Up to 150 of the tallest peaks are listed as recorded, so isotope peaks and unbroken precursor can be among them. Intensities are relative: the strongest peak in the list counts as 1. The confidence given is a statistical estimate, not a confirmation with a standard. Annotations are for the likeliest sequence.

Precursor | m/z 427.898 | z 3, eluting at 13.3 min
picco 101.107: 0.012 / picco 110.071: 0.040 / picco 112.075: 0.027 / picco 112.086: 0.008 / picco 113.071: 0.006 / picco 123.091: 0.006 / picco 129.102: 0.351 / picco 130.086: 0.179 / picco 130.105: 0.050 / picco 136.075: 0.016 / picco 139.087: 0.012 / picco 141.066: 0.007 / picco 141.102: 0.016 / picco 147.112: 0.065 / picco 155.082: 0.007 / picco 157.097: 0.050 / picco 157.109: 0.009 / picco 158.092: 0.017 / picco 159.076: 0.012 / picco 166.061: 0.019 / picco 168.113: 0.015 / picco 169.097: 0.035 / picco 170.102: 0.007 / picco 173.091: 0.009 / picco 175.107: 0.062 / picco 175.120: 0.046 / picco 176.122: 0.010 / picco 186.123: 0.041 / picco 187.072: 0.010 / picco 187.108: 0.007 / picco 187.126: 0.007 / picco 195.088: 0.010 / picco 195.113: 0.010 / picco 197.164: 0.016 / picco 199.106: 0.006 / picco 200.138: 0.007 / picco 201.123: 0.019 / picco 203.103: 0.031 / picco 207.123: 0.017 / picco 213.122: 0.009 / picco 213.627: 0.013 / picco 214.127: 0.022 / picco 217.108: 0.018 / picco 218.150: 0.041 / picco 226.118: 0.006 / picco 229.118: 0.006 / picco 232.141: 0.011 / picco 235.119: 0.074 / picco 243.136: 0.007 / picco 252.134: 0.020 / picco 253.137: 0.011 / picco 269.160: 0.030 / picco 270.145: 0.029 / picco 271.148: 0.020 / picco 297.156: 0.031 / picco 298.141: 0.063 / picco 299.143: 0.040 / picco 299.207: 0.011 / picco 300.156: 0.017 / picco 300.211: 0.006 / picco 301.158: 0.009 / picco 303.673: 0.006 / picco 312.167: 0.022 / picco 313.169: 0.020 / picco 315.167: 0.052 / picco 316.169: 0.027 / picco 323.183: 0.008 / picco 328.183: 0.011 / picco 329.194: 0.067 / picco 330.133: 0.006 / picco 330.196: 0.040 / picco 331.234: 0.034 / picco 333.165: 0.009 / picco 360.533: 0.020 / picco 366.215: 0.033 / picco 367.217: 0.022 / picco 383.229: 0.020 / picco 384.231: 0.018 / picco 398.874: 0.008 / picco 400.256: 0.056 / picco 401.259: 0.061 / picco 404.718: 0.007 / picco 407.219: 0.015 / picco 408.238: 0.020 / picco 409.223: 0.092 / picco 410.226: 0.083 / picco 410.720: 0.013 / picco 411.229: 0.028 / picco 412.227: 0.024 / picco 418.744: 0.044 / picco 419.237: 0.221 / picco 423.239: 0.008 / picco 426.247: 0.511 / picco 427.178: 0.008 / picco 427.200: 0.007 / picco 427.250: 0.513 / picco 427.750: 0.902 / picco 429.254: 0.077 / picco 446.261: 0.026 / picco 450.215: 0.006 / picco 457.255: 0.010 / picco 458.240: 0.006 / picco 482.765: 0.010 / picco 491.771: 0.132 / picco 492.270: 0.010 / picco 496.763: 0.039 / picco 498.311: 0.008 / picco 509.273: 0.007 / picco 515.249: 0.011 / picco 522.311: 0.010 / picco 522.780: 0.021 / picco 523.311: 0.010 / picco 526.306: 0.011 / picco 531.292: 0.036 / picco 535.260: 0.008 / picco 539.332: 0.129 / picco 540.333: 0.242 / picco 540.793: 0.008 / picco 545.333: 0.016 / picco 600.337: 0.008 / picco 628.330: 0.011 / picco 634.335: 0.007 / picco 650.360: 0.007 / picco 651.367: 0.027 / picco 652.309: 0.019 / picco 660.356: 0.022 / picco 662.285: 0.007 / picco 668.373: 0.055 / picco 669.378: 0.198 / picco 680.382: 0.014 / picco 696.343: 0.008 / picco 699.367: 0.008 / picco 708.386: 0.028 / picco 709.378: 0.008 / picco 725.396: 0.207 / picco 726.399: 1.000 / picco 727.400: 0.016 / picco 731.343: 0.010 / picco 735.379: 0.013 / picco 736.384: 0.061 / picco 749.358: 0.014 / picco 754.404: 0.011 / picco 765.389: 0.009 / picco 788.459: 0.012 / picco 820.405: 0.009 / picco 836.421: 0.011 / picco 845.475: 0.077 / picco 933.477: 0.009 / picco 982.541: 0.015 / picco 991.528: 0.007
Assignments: y_1-H2O+ at 129.10; y_1-NH3+ at 130.09; y_9++ at 491.77; y_8+ at 845.48; y_1+ at 147.11; a_2+ at 175.11; y_1-H2O+ iso1 at 130.11; y_2+ at 218.15; imm. H at 110.07; y_10-H2O++ at 531.29; y_3+ at 331.23; b_2+ at 203.10; y_4+ at 446.26; y_6+ at 660.36; y_10+++ at 360.53; y_2-NH3+ at 201.12; b_3+ at 300.16; y_5+ at 545.33; y_9+ at 982.54; imm. K at 101.11; y_7+ at 788.46; y_9+++ at 328.18; b_8+ at 836.42; y_9++ iso1 at 492.27; y_9-H2O++ at 482.77; y_8++ at 423.24; y_2-H2O+ at 200.14
Proposed peptides:
* TTPHGKDVDLAK: 0.99
Mods: none
Elemental formula: C55H92N16O19
Theoretical neutral mass: 1280.6725 Da
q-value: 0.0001
Precursor neutral mass: 1280.672 Da
Order not fixed by the main ion series: none
Probably mixed in: KGELPPGR [z=2] - y_1+ at 175.12; b_2+ at 186.12; y_2+ at 232.14; b_3+ at 315.17; y_3+ at 329.19; y_4+ at 426.25; y_5+ at 539.33; y_6+ at 668.37; y_7+ at 725.40

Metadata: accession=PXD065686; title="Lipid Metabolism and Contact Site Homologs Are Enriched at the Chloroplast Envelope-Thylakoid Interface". Biological source: Lathyrus oleraceus. Sample details: material: chloroplast membrane fraction; extract: sucrose gradient membrane fraction, in-gel tryptic digest. Proteolytic enzyme: trypsin. Measurements were performed with Orbitrap Eclipse as the instrument.